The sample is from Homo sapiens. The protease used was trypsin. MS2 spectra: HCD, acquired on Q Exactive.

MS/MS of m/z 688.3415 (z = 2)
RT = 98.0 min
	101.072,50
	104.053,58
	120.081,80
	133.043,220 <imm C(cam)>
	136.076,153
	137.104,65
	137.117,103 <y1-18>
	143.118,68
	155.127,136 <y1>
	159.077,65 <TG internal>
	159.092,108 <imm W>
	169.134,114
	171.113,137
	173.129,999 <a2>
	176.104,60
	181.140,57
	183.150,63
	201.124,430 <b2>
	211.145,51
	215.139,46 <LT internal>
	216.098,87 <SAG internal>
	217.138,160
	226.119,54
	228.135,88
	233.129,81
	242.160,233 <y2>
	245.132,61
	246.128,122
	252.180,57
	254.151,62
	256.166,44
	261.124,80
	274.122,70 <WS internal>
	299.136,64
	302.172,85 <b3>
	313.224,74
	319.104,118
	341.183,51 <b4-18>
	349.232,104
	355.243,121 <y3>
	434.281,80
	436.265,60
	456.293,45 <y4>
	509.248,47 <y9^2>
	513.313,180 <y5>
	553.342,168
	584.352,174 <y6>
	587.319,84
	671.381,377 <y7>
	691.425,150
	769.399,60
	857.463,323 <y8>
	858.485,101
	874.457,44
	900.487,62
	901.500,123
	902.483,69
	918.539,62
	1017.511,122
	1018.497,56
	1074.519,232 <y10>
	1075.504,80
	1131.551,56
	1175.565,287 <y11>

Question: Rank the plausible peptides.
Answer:
1. SLTGC(cam)WSAGTISK(+8) [confident, 99%]

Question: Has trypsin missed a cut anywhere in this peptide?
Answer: No missed cleavages.